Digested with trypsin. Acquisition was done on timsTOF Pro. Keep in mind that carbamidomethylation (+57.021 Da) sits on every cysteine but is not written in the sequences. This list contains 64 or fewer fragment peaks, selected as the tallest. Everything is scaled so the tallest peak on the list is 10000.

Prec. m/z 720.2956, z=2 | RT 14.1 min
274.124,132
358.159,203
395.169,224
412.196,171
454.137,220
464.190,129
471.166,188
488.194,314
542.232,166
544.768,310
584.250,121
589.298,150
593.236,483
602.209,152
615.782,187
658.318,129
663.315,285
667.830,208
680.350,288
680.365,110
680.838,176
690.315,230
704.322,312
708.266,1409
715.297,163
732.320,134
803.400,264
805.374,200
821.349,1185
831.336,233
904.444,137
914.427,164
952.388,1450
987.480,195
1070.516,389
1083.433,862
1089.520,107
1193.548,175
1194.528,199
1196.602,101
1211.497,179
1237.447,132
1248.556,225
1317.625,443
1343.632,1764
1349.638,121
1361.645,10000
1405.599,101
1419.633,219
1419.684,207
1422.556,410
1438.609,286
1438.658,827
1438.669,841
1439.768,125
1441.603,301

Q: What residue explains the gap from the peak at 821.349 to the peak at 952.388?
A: With a residue mass of 131.040, methionine (M) matches the gap of 131.039.

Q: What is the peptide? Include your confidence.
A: GGNQMMIDECER (very strong)

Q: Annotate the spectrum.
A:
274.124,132 [?]
358.159,203 [?]
395.169,224 [?]
412.196,171 [?]
454.137,220 [?]
464.190,129 [y3]
471.166,188 [b5-NH3]
488.194,314 [b5]
542.232,166 [?]
544.768,310 [?]
584.250,121 [?]
589.298,150 [?]
593.236,483 [y4]
602.209,152 [b6-NH3]
615.782,187 [?]
658.318,129 [?]
663.315,285 [?]
667.830,208 [?]
680.350,288 [?]
680.365,110 [?]
680.838,176 [?]
690.315,230 [?]
704.322,312 [a7]
708.266,1409 [y5]
715.297,163 [b7-NH3]
732.320,134 [b7]
803.400,264 [?]
805.374,200 [?]
821.349,1185 [y6]
831.336,233 [?]
904.444,137 [?]
914.427,164 [?]
952.388,1450 [y7]
987.480,195 [?]
1070.516,389 [?]
1083.433,862 [y8]
1089.520,107 [?]
1193.548,175 [?]
1194.528,199 [?]
1196.602,101 [?]
1211.497,179 [y9]
1237.447,132 [?]
1248.556,225 [?]
1317.625,443 [?]
1343.632,1764 [?]
1349.638,121 [?]
1361.645,10000 [?]
1405.599,101 [?]
1419.633,219 [?]
1419.684,207 [?]
1422.556,410 [?]
1438.609,286 [?]
1438.658,827 [?]
1438.669,841 [?]
1439.768,125 [?]
1441.603,301 [?]

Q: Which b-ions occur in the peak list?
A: b5 and b7.